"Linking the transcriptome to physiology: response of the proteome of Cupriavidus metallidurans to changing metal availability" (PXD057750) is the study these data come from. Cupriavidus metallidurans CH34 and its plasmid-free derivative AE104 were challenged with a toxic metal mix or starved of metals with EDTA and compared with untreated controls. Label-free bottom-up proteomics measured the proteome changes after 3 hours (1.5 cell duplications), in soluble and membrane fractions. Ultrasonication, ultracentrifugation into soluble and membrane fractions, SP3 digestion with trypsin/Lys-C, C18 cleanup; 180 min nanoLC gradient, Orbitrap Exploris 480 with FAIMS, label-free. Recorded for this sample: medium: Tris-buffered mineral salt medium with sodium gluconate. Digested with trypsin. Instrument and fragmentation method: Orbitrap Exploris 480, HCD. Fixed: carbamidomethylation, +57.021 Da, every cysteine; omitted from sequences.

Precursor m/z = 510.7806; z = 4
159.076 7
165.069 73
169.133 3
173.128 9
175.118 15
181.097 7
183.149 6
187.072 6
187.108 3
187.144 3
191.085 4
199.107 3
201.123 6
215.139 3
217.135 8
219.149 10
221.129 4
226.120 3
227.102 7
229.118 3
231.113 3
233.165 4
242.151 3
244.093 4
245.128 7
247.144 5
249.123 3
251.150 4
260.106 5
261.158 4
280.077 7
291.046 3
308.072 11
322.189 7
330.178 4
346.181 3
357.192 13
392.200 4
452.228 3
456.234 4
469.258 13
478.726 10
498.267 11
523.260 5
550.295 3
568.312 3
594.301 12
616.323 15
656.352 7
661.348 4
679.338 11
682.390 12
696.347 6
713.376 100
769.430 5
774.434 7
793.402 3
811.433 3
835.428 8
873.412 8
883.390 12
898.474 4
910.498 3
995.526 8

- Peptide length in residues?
  Residue count: 20.

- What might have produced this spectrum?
  HLTGNAPIAGIPEISIHGSR [very high]

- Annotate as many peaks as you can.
  175.12 y1 | 594.30 b6 | 498.27 y9++ | 995.53 y9 | 245.13 y2-NH3 | 656.35 y6 | 523.26 b5 | 769.43 y7 | 898.47 y8 | 456.23 y4 | 251.15 b2 | 346.18 b7++